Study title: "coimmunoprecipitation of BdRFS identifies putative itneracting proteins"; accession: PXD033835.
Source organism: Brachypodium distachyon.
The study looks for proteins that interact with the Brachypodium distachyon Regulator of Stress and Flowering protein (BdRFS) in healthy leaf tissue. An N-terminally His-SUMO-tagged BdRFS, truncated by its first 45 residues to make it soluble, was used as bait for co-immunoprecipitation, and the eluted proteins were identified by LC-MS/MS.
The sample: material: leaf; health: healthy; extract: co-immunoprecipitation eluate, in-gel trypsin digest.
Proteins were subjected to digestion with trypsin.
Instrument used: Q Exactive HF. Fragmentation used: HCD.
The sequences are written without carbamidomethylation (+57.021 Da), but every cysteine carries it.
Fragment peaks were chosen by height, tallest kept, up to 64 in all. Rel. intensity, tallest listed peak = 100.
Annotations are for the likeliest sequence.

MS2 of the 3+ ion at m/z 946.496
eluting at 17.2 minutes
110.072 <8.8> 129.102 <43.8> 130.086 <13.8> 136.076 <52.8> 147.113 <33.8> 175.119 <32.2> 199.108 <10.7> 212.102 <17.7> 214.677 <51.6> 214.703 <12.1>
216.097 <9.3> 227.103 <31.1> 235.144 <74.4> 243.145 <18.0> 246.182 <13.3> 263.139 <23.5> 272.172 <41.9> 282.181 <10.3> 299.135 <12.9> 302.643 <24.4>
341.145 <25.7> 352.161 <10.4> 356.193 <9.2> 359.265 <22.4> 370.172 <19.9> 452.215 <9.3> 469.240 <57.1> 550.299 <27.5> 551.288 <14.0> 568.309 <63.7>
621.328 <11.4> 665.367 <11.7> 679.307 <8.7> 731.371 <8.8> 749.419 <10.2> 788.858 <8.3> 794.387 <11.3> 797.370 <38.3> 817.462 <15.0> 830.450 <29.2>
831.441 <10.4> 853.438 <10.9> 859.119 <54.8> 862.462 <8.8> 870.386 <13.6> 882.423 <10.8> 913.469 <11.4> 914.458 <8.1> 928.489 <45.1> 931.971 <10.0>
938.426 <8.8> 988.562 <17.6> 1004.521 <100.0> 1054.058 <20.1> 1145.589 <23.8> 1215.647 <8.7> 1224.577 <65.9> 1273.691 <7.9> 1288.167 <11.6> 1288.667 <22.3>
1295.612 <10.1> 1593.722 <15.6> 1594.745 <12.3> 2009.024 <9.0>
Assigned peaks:
| m/z | ion |
|---|---|
| 147.113 | y1 |
| 246.182 | y2 |
| 359.265 | y3 |
| 988.562 | y9 |
| 665.367 | y12^2+ |
| 1004.521 | y18^2+ |
| 1054.058 | y19^2+ |
| 1288.167 | y23^2+ |
| 859.119 | y23^3+ |
| 913.469 | y24^3+ |
| 263.139 | b2 |
| 731.371 | b6 |
| 830.450 | b7 |
| 129.102 | y1-H2O |
| 130.086 | y1-NH3 |
| 235.144 | a2 |
| 341.145 | internal PEN |
| 469.240 | internal PENK |
| 568.309 | internal PENKV |
| 679.307 | internal PSLEHD |
| 110.072 | Imm-H |
| 136.076 | Imm-Y |
| 1288.667 | y23^2+ isotope |
Possible identities:
1. VYPENKVPSLEHDNQVKGESLDLVK, fairly confident, 90%
Molecular formula: C125H201N33O42
Monoisotopic mass: 2836.4607 Da
Intensity explained: 50%
Bond coverage: 9 of 24
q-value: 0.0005